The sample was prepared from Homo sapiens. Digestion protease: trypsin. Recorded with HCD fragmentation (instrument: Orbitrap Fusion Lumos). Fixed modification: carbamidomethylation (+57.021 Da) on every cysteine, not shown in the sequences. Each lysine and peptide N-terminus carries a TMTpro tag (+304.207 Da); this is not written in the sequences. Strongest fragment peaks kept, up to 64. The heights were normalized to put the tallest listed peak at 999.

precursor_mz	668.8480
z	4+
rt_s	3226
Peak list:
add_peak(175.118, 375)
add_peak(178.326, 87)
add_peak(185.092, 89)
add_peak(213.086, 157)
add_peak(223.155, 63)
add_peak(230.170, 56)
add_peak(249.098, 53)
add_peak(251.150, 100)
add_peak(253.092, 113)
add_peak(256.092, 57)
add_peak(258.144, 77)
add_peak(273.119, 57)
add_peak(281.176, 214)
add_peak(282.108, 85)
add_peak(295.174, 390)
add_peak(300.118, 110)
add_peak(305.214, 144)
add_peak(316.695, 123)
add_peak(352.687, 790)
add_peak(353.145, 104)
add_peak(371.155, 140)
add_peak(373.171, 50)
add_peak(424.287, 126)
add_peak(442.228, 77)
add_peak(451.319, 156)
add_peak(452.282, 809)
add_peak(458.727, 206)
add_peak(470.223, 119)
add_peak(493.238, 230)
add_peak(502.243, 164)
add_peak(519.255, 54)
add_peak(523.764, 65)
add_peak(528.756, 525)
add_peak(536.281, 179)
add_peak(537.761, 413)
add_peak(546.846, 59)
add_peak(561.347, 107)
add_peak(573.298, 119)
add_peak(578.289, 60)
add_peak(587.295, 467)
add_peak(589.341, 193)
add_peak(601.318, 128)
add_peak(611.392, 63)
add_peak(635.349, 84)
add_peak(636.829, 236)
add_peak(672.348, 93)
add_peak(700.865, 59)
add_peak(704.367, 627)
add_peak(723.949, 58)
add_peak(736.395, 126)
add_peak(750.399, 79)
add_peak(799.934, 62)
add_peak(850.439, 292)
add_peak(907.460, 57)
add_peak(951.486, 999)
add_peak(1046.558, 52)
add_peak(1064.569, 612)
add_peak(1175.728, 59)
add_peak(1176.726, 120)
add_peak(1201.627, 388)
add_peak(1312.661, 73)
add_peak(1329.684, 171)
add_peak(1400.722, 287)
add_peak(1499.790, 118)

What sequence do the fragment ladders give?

Precursor m/z = 668.8480, charge = 4+, neutral mass = 2671.363 Da.

y fragments, read from the C-terminus, starting with one water and one proton (19.018):
y1 175.118: +156.100 = R
y(n) 536.281: +361.163 = an unassigned stretch
y(n) 635.349: +99.068 = V
y(n) 736.395: +101.046 = T
y(n) 850.439: +114.044 = N
y(n) 951.486: +101.047 = T
y(n) 1064.569: +113.083 = L/I
y(n) 1201.627: +137.058 = H
y(n) 1329.684: +128.057 = Q
y(n) 1400.722: +71.038 = A
y(n) 1499.790: +99.068 = V
From the last y ion to the whole peptide (MH+): 1172.58 = an unassigned stretch

b series, read from the N-terminus, beginning at a proton (1.007):
b1 452.282: +451.275 = F with the terminal +304.21
b2 589.341: +137.059 = H
b3 704.367: +115.026 = D

The complement of y 1499.790 lies 469.22 from b 704.367: an unassigned stretch

From these steps alone: FHD[469.22]VAQHLTNTV[361.163]R. I and L are not distinguished.

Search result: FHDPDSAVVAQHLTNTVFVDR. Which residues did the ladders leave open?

The gap of 469.22 is PDSAV, calculated 469.217.
The gap of 361.163 is FVD, calculated 361.164.
Whole peptide: calculated 2671.368 Da, measured 2671.363.

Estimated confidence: 0.99
Annotation: 175.118 -> y1, 185.092 -> internal-DP-CO, 213.086 -> internal-DP, 223.155 -> internal-HL-CO, 251.150 -> internal-HL, 253.092 -> internal-HD, 258.144 -> internal-SAV, 273.119 -> y2-NH3, 282.108 -> internal-PDS-H2O, 295.174 -> b2^2, 300.118 -> internal-PDS, 305.214 -> cleaved tag, 352.687 -> b3^2, 371.155 -> internal-PDSA, 373.171 -> internal-DSAV, 424.287 -> a1, 452.282 -> b1, 458.727 -> b5^2, 470.223 -> internal-PDSAV, 493.238 -> b6-H2O^2, 502.243 -> b6^2, 519.255 -> y4-NH3, 528.756 -> b7-H2O^2, 536.281 -> y4, 537.761 -> b7^2, 561.347 -> a2, 578.289 -> b8-H2O^2, 587.295 -> b8^2, 589.341 -> b2, 601.318 -> y10^2, 635.349 -> y5, 636.829 -> b9^2, 672.348 -> b10^2, 700.865 -> y12^2, 704.367 -> b3, 736.395 -> y6, 750.399 -> y13^2, 799.934 -> y14^2, 850.439 -> y7, 951.486 -> y8, 1046.558 -> y9-H2O, 1064.569 -> y9, 1201.627 -> y10, 1312.661 -> y11-NH3, 1329.684 -> y11, 1400.722 -> y12, 1499.790 -> y13